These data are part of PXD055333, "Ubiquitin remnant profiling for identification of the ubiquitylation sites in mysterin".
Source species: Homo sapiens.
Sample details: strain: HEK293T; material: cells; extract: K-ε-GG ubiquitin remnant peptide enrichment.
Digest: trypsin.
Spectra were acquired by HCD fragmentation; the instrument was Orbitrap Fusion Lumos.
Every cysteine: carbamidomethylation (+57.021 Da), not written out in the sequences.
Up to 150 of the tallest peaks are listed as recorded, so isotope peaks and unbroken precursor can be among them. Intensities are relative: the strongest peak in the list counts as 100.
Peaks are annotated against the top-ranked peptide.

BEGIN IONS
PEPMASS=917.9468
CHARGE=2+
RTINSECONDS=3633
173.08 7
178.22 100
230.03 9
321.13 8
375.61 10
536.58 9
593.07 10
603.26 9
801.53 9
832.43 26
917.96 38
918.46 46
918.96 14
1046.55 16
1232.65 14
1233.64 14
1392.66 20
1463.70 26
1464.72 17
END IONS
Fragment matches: 1463.70 -> y13; 832.43 -> y8; 1392.66 -> y12; 1464.72 -> y13 isotope; 1046.55 -> y10; 1232.65 -> y11; 603.26 -> b4
Peptide matches:
1. K(gg)EACWTISNITAGNR - 0.90
Modified residues: a diglycine remnant of ubiquitin on K1; Matched intensity: 32%; Neutral mass: 1833.879 Da